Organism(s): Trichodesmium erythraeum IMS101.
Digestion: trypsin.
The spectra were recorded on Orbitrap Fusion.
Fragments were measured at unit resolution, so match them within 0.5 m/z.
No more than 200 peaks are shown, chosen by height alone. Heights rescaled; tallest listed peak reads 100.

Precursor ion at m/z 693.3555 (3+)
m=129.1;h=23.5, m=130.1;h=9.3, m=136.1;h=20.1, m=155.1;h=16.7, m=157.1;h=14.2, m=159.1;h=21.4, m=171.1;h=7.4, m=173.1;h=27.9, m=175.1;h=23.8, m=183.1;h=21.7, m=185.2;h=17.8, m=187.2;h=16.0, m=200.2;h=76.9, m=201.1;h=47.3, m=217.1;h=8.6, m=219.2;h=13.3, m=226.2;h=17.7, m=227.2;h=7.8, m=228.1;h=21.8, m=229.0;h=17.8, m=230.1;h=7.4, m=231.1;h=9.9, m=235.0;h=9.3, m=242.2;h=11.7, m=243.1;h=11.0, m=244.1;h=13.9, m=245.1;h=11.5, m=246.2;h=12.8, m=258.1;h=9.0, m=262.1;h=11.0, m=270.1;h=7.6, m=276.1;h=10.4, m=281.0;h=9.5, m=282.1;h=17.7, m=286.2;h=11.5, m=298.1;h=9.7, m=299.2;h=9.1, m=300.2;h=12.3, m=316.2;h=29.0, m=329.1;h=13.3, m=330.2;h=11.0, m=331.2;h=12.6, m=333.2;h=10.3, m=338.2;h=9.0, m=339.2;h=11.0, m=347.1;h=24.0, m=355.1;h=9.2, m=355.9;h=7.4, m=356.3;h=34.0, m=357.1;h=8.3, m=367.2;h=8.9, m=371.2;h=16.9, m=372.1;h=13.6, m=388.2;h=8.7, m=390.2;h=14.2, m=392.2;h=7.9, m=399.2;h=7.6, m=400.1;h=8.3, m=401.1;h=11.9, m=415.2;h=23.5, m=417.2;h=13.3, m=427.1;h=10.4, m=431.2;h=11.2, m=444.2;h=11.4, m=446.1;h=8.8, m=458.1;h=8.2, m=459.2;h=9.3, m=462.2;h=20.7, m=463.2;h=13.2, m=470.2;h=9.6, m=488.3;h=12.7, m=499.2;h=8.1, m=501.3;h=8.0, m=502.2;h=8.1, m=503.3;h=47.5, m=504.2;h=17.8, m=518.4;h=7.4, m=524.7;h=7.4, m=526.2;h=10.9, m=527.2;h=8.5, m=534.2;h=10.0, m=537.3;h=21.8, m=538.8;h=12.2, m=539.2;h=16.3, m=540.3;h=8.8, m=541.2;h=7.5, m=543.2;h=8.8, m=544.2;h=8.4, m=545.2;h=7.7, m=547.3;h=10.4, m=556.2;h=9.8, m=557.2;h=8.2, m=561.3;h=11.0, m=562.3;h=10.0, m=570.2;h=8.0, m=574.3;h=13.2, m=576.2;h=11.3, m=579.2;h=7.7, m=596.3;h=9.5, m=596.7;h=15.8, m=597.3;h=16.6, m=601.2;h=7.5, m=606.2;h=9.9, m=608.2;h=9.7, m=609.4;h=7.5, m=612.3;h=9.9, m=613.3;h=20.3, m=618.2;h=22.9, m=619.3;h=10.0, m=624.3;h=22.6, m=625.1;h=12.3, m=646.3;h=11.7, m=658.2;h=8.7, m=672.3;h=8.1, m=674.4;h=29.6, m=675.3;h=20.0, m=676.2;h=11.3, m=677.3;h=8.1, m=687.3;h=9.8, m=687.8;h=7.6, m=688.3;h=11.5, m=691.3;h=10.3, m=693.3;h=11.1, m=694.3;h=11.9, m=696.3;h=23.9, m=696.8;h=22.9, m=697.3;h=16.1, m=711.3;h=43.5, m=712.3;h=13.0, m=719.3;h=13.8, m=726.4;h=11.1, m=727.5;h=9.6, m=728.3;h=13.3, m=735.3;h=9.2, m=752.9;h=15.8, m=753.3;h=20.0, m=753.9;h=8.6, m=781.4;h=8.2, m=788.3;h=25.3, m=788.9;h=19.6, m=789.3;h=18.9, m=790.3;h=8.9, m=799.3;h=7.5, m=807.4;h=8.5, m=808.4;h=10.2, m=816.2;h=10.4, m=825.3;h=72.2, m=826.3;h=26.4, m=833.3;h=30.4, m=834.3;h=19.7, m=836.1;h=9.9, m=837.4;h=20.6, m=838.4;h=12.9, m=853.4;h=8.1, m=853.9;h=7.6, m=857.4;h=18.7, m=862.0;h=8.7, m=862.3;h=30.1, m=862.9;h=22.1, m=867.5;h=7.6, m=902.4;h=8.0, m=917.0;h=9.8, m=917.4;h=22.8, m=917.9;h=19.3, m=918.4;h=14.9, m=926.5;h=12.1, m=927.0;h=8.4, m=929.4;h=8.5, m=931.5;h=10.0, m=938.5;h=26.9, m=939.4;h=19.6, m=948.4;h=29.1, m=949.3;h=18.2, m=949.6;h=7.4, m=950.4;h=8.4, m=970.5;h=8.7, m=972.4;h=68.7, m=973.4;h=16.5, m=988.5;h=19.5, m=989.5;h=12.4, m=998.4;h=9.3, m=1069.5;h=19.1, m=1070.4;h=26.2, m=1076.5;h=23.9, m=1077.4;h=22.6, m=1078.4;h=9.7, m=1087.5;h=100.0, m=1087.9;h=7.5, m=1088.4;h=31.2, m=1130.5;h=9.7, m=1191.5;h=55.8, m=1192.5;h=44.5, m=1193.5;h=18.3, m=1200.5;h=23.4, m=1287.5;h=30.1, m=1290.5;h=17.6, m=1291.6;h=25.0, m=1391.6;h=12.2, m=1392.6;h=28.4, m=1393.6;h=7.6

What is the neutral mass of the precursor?
2077.045 Da, obtained as 3 × (m/z − 1.00728).

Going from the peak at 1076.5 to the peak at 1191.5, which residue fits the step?
The spacing comes out at 115.0. That corresponds to aspartate (D), residue mass 115.0.

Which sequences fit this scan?
1. NLQFAITVDKDNTDLQSR	99%

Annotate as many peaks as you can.
175.1: y1
200.2: a2
228.1: b2
262.1: y2
356.3: b3
357.1: b3 13C
390.2: y3
503.3: y4 or b4
538.8: y9^2
574.3: b5
596.3: y10^2
601.2: y5-NH3
618.2: y5
619.3: y5 13C
696.3: y12^2
719.3: y6
752.9: y13^2
833.3: y7
834.3: y7 13C
862.3: y15^2
948.4: y8
949.3: y8 13C
1076.5: y9
1130.5: b10
1191.5: y10
1192.5: y10 13C
1290.5: y11
1391.6: y12

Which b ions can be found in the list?
b2, b3, b5 and b10.